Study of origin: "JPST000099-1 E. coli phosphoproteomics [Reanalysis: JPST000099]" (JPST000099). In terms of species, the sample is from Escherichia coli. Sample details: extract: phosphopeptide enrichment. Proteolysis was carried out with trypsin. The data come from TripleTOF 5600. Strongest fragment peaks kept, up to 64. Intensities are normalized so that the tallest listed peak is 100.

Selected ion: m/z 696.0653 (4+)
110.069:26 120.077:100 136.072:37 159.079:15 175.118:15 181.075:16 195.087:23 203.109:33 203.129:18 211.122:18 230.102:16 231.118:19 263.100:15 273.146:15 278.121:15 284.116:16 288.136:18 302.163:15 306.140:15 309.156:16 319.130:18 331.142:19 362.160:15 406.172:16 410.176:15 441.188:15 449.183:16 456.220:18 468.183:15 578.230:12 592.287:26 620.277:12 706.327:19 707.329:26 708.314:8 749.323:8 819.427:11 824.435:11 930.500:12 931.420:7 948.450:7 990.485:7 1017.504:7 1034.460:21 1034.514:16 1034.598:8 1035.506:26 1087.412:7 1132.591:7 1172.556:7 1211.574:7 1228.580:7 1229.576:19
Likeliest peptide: MVAFSNYFFDTTQGHSQ[+0.9840]INGC[+57.0215]TVR
Probability correct: 0.30
Next best: MVAFSNYFFDTTQGHSQINGC[+57.0215]TVR as its M+1 isotope [0.25]; MVAFSNYFFDTTQGHSQIN[+0.9840]GC[+57.0215]TVR [0.25]; something else [0.20]
From protein: Tryptophanase (tnaA, Q8XB34); Protein's organism: Escherichia coli; Neutral mass: 2780.232 Da
Marked peaks for the leading candidate:
175.118: y1
592.287: y5
706.327: y6
819.427: y7
948.450: y8
1035.506: y9
1172.556: y10
1229.576: y11
749.323: y19³⁺
231.118: b2
288.136: y5-NH3²⁺
931.420: y8-NH3
1211.574: y11-H2O
410.176: internal QGHS
110.069: immonium H